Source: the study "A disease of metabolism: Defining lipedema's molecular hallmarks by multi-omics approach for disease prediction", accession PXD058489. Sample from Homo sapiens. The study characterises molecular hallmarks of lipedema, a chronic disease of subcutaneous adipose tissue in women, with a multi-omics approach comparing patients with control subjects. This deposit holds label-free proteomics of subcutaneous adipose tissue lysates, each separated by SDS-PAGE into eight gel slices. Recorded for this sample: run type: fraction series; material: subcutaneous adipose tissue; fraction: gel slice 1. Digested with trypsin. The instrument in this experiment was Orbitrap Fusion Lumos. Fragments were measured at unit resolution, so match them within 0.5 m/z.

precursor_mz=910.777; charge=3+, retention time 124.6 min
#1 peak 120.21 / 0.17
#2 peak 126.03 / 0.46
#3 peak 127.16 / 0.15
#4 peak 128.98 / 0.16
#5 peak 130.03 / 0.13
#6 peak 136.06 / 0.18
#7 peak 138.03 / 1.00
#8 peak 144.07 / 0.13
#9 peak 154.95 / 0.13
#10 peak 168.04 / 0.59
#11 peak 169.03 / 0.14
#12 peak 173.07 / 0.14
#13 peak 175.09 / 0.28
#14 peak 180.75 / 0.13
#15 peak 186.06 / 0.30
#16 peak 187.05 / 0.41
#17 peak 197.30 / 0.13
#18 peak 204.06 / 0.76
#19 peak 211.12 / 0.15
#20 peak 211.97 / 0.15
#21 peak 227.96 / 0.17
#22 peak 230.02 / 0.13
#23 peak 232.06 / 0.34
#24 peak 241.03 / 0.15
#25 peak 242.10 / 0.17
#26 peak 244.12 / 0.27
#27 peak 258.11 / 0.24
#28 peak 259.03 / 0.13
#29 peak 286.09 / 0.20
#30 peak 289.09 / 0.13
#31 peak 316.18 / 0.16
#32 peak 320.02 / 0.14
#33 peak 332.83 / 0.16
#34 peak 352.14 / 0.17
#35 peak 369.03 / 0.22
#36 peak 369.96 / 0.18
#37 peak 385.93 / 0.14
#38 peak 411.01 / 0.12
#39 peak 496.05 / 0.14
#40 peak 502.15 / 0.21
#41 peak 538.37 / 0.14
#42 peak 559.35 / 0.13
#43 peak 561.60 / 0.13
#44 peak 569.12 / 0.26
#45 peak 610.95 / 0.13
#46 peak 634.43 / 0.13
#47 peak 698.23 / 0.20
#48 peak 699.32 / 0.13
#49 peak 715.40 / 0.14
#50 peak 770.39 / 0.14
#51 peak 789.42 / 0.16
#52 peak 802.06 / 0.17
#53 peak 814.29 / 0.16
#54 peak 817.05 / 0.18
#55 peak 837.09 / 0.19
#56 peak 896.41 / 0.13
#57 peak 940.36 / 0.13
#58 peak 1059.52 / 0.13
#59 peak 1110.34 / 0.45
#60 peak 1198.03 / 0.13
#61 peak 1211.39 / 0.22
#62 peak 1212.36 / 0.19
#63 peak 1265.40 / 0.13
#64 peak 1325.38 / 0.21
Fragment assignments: 175.09 = y1, 187.05 = b2, 230.02 = a3, 232.06 = y2, 258.11 = b3, 352.14 = y3-NH3, 369.03 = y3, 502.15 = b5-H2O, 569.12 = y5, 698.23 = y6, 896.41 = b18 2+, 1110.34 = y10, 1211.39 = y11, 1212.36 = y11 M+1
Candidates, best first:
- EGAFDGAASVQELMLTGNQLETVHGR (90%)
Chemical formula: C115H184N34O41S; Intensity explained: 26%; Cleavages seen: 10 of 25; Measured neutral mass: 2729.309 Da